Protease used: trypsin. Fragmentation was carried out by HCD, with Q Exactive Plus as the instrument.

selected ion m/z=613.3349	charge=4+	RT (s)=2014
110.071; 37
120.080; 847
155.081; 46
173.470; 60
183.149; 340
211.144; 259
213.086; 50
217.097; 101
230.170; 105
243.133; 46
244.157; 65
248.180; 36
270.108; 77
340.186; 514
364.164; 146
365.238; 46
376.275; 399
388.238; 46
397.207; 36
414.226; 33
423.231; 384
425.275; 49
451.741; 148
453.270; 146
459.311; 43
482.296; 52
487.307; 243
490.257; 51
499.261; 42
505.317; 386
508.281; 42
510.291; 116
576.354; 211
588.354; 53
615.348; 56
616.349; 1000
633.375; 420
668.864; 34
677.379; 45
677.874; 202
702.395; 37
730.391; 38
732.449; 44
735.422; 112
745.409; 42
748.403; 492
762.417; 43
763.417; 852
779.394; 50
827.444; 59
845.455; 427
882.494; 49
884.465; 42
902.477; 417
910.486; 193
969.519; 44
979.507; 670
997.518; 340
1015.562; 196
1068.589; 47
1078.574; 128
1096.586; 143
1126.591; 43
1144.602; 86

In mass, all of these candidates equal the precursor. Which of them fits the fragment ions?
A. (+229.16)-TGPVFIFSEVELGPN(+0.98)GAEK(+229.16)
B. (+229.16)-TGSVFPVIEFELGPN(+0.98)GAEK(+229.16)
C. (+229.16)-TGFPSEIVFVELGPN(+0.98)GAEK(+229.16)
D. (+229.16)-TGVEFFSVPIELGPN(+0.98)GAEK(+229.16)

(+229.16)-TGVEFFSVPIELGPN(+0.98)GAEK(+229.16), listed as D. Ion matches (b and y): 14 for A, 13 for B, 14 for C and 20 for D.

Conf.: very high, 99%
Peaks accounted for: 120.080 = immonium F, 155.081 = internal-GP, 183.149 = internal-PI-28, 211.144 = internal-PI, 213.086 = internal-PN(+0.98), 230.170 = cleaved tag, 243.133 = internal-IE, 244.157 = y2-18^2+, 270.108 = internal-GPN(+0.98), 340.186 = internal-PIE, 376.275 = y1, 388.238 = b2, 397.207 = internal-ELGP, 414.226 = y6-18^2+, 423.231 = y6^2+, 451.741 = y7^2+, 453.270 = internal-PIEL, 459.311 = a3, 487.307 = b3, 505.317 = y2, 508.281 = y8^2+, 510.291 = internal-PIELG, 576.354 = y3, 588.354 = a4, 616.349 = b4, 633.375 = y4, 668.864 = y11-18^2+, 677.874 = y11^2+, 730.391 = y5-18, 735.422 = a5, 745.409 = b5-18, 748.403 = y5, 763.417 = b5, 827.444 = y6-18, 845.455 = y6, 882.494 = a6, 884.465 = y7-18, 902.477 = y7, 910.486 = b6, 969.519 = a7, 979.507 = b7-18, 997.518 = b7, 1015.562 = y8, 1068.589 = a8, 1078.574 = b8-18, 1096.586 = b8, 1126.591 = y9-18, 1144.602 = y9